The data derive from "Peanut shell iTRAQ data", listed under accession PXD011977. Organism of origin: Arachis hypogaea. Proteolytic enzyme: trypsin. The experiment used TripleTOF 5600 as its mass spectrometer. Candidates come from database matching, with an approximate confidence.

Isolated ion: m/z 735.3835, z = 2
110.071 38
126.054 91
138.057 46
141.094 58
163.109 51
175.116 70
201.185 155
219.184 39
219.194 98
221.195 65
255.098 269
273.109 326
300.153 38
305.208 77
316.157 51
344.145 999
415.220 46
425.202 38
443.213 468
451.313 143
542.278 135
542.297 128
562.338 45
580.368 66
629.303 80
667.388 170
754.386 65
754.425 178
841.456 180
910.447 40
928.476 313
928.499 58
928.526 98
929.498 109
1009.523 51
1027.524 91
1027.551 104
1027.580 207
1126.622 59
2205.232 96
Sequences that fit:
#1 [Acetyl]-TEAVVSSSSEK[iTRAQ8plex] (0.99)
Modifications: acetylation on the N-terminus and an iTRAQ 8-plex tag on K11; Chemical formula: C54[13C]7H104N15[15N]O25; Calculated mass: 1468.7564 Da; Mass error: -2.7 ppm; Precursor neutral mass: 1468.752 Da; Order not fixed by the main ion series: T1-E2
Fragment ions: 255.10 (b2-18) | 273.11 (b2) | 300.15 (internal EAV) | 344.15 (b3) | 415.22 (a4) | 425.20 (b4-18) | 443.21 (b4) | 451.31 (y1) | 542.28 (b5) | 580.37 (y2) | 629.30 (b6) | 667.39 (y3) | 754.43 (y4) | 841.46 (y5) | 928.50 (y6) | 1027.55 (y7) | 1126.62 (y8)